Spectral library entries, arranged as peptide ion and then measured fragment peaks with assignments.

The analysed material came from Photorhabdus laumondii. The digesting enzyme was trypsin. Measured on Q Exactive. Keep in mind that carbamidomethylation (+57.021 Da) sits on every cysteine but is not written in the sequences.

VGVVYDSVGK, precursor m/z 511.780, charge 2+
72.082	100	imm(V)
84.082	1	imm(K-NH3)
86.097	5	?
129.103	8	a2
136.076	3	imm(Y)
147.113	2	y1
157.097	16	b2
171.150	8	internal-VV-CO
186.124	2	y2-H2O
199.145	4	internal-VV
204.135	10	y2
211.144	7	?
235.145	1	internal-VY-CO
256.166	19	b3
263.141	1	internal-VY
303.203	4	y3
327.240	3	a4
348.119	1	internal-YDS-H2O
355.235	1	b4
366.130	3	internal-YDS
378.167	2	internal-VYD
384.203	1	y7++
390.235	8	y4
447.189	3	?
465.199	2	internal-VYDS
483.340	3	?
505.262	7	y5
536.273	1	?
546.257	2	?
621.290	1	?
650.318	1	y6-H2O
668.326	27	y6
767.394	24	y7
866.464	5	y8
923.484	16	y9
How sure: high, 99%

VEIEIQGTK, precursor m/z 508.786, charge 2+
72.082	100	imm(V)
84.045	2	imm(E-H2O)
84.082	1	imm(K-NH3)
86.097	30	imm(L/I)
87.056	1	?
101.072	1	imm(Q)
102.055	12	imm(E)
129.102	4	y1-H2O
130.087	3	y1-NH3
147.113	10	y1
156.102	1	?
159.077	1	internal-GT
183.113	4	?
186.124	1	?
189.087	10	?
197.128	5	?
201.124	82	a2
215.139	9	internal-EI-CO
217.082	7	?
218.150	1	?
225.124	4	internal-EI-H2O
228.136	1	?
229.119	77	b2
242.151	3	internal-IQ
243.134	14	internal-EI
248.161	4	y2
284.088	3	?
305.182	18	y3
329.178	1	y6-H2O++
331.124	1	?
342.205	3	b3
353.184	1	internal-EIQ-H2O
354.167	1	internal-EIE-H2O
356.219	3	internal-IEI
371.194	1	internal-EIQ
372.178	1	internal-EIE
394.729	1	y7++
415.232	5	y4-H2O
416.214	8	y4-NH3
433.241	15	y4
471.246	2	b4
475.289	3	?
511.249	1	?
533.275	1	?
546.325	24	y5
588.371	5	?
657.358	5	y6-H2O
675.368	35	y6
687.442	2	?
770.441	3	y7-H2O
771.424	2	y7-NH3
788.452	72	y7
801.483	5	?
899.486	5	y8-H2O
917.496	20	y8
How sure: high, 99%

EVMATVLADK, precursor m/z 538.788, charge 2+
84.045	5	imm(E-H2O)
84.082	3	imm(K-NH3)
86.097	15	imm(L/I)
101.072	1	?
102.056	10	a1
104.053	84	imm(M)
115.087	2	?
120.081	29	?
129.103	10	y1-H2O
130.069	1	?
130.087	3	y1-NH3
138.092	1	?
141.103	1	?
147.113	11	y1
155.119	3	?
156.102	3	?
159.092	2	?
169.097	1	?
171.113	3	?
173.092	3	internal-AT
173.129	3	?
175.090	11	internal-MA-CO
175.119	7	?
183.097	1	?
183.113	37	?
185.129	3	internal-LA
201.124	100	a2
203.085	7	internal-MA
203.121	3	internal-VM-CO
211.108	17	b2-H2O
219.149	19	?
226.119	5	?
229.119	35	b2
230.126	4	b2 isotope
231.114	4	internal-VM
233.165	5	?
244.129	1	y2-H2O
247.144	4	?
248.140	3	?
249.122	2	?
254.124	1	?
254.149	8	internal-ATV-H2O
261.157	1	?
262.140	18	y2
266.150	2	?
271.658	1	?
272.161	4	internal-ATV
277.118	1	?
284.197	3	internal-VLA
286.122	5	internal-MAT-H2O
300.155	3	internal-LAD
301.188	3	?
304.132	5	internal-MAT
314.154	1	?
314.208	4	internal-TVL
333.177	27	y3
342.149	29	b3-H2O
350.206	3	y7-H2O++
357.247	1	?
360.160	3	b3
385.192	7	?
385.245	5	internal-ATVL
401.287	1	?
403.202	5	internal-VMAT
413.186	6	b4-H2O
415.727	6	y8-H2O++
446.261	30	y4
456.286	1	?
461.223	1	?
496.223	9	?
498.274	3	?
500.270	1	?
514.234	3	b5-H2O
516.285	1	?
545.251	1	?
545.330	19	y5
569.311	1	?
570.306	1	?
595.293	4	?
620.862	29	?
621.352	1	?
628.365	1	y6-H2O
632.331	4	?
646.377	46	y6
663.370	1	?
676.377	8	?
685.382	59	?
699.403	7	y7-H2O
702.353	1	?
717.415	53	y7
758.916	37	?
817.388	5	?
818.430	1	?
830.445	2	y8-H2O
848.455	52	y8
913.552	4	?
964.450	1	?
969.480	1	?
How sure: high, 99%

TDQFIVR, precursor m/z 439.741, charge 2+
70.030	1	?
70.066	2	?
72.082	7	imm(V)
74.061	96	a1
84.045	32	imm(Q-NH3)
84.081	1	?
86.097	36	imm(L/I)
87.056	2	?
88.040	11	imm(D)
101.072	80	imm(Q)
110.072	1	?
112.087	1	imm(R-NH3)
116.071	1	?
120.081	6	imm(F)
127.050	2	?
129.066	22	?
129.102	2	?
133.061	7	?
136.076	1	?
141.102	1	?
143.117	1	?
145.061	5	?
145.097	12	?
147.113	2	?
153.066	2	?
158.093	4	y1-NH3
171.077	50	?
173.056	7	?
175.119	53	y1
183.113	1	?
185.165	2	internal-IV-CO
189.087	55	a2
194.140	2	?
199.071	7	b2-H2O
200.140	12	?
201.126	1	?
213.161	2	internal-IV
216.099	2	internal-DQ-CO
217.082	56	b2
217.103	2	?
227.066	4	?
228.135	1	?
230.129	2	?
231.113	6	?
233.166	1	internal-FI-CO
234.109	10	?
244.093	17	internal-DQ
248.140	4	internal-QF-CO
257.162	10	y2-NH3
261.160	4	internal-FI
274.188	51	y2
276.135	5	internal-QF
310.104	1	?
311.102	1	?
317.146	1	a3
322.698	47	?
327.130	8	b3-H2O
331.703	3	y5++
344.201	1	?
345.141	18	b3
350.692	2	?
356.125	1	?
370.246	2	y3-NH3
371.701	2	?
372.193	6	?
380.702	5	y6-NH3++
387.272	58	y3
389.219	5	y6++
391.161	4	internal-DQF
422.237	2	?
429.178	6	?
430.735	5	precursor-H2O++
447.193	1	?
474.199	2	b4-H2O
492.208	4	b4
517.314	3	y4-NH3
534.341	100	y4
644.387	6	?
645.373	33	y5-NH3
649.398	4	?
650.394	6	?
662.399	89	y5
735.050	1	?
742.388	4	?
760.402	5	y6-NH3
777.427	31	y6
777.569	1	?
How sure: high, 99%

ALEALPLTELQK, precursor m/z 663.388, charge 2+
101.071	1	imm(Q)
102.055	4	imm(E)
104.053	1	?
110.072	3	?
120.081	6	?
129.103	4	y1-H2O
130.087	2	y1-NH3
136.076	3	?
147.113	5	y1
155.082	1	?
157.134	52	a2
159.092	1	?
173.092	3	internal-EA-CO
175.119	2	?
183.077	2	internal-EA-H2O
183.149	4	internal-LP-CO
185.129	58	b2
201.087	16	internal-EA
203.139	1	?
211.144	5	internal-LP
215.139	2	internal-LT
225.196	2	?
231.098	2	internal-TE
242.150	2	internal-LQ
243.134	5	internal-LE
253.191	4	?
256.166	6	?
257.161	2	y2-H2O
258.145	3	y2-NH3
268.166	2	?
269.148	1	?
272.125	2	?
275.171	4	y2
286.177	2	a3
294.181	2	internal-PLT-H2O
296.161	6	b3-H2O
298.212	1	?
312.192	4	internal-PLT
314.171	46	b3
324.155	1	?
339.203	2	?
340.186	3	?
341.254	2	?
342.166	4	?
344.182	3	internal-LTE
357.214	5	y6-H2O++
367.198	4	b4-H2O
369.250	2	?
382.233	5	?
385.208	45	b4
388.256	8	y3
399.261	1	?
405.215	1	?
405.739	1	y7-H2O++
414.745	12	y7++
423.224	3	?
427.255	3	internal-LEAL
441.235	11	internal-PLTE
452.225	1	?
453.271	7	?
455.249	1	?
470.297	8	a5
471.294	3	a5 isotope
472.240	1	internal-TELQ
498.293	5	b5
517.299	6	y4
526.324	4	?
536.310	2	?
554.319	10	internal-PLTEL
571.351	2	?
574.285	1	?
618.346	9	y5
625.355	1	?
682.378	8	internal-PLTELQ
700.392	1	?
731.429	4	y6
810.473	3	y7-H2O
811.466	3	y7-H2O isotope
828.483	100	y7
838.454	1	?
941.567	11	y8
1012.605	10	y9
1123.643	1	y10-H2O
1141.647	8	y10
How sure: high, 99%

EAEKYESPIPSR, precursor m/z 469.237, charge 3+
102.056	10	a1
110.072	4	?
115.087	1	?
116.071	1	?
120.081	2	?
129.103	10	?
130.050	2	?
136.076	9	imm(Y)
141.066	3	?
155.082	4	?
157.097	2	internal-SP-CO
157.134	3	?
158.093	1	y1-NH3
159.077	5	?
171.112	2	?
173.092	4	a2
175.119	16	y1
180.106	9	y3++
183.077	5	b2-H2O
183.150	10	internal-PI-CO
185.092	2	internal-SP
185.129	5	?
187.072	2	?
199.071	2	internal-ES-H2O
201.087	2	b2
202.118	1	?
209.103	1	?
211.145	3	internal-PI
217.082	1	internal-ES
233.166	2	?
240.134	4	internal-EK-H2O
245.126	2	y2-NH3
258.145	1	internal-EK
262.150	4	y2
265.119	1	internal-YE-CO
278.113	2	?
284.124	2	?
285.174	3	y5++
293.113	2	internal-YE
299.172	1	?
311.183	3	?
312.119	3	b3-H2O
341.194	6	y3-H2O
342.181	23	y3-NH3
359.204	100	y3
361.185	2	?
362.136	1	internal-YES-H2O
365.228	2	?
377.702	10	?
380.148	2	internal-YES
393.222	1	?
401.174	1	?
410.178	2	b7-H2O++
413.220	13	?
416.221	1	?
421.208	2	internal-EKY
435.702	2	?
440.216	2	b4-H2O
449.701	1	?
458.706	3	b8-H2O++
460.757	1	?
472.290	6	y4
472.763	1	?
476.209	2	?
490.228	2	?
508.241	2	internal-KYES
509.236	3	?
527.250	1	?
537.265	2	?
546.300	12	?
569.341	16	y5
575.286	1	?
585.269	3	?
603.277	5	b5-H2O
604.290	2	b5-H2O isotope
611.317	6	?
619.275	1	?
621.285	1	b5
637.285	1	?
656.376	3	y6
672.300	2	?
675.333	1	?
676.334	1	?
683.360	6	?
700.334	2	?
718.344	2	?
726.343	1	?
732.320	5	b6-H2O
750.328	1	b6
754.395	5	?
783.332	1	?
791.353	1	?
801.342	14	?
819.352	19	b7-H2O
825.431	3	?
829.381	1	?
831.433	2	?
837.365	6	b7
916.405	1	b8-H2O
948.479	2	y8
How sure: high, 99%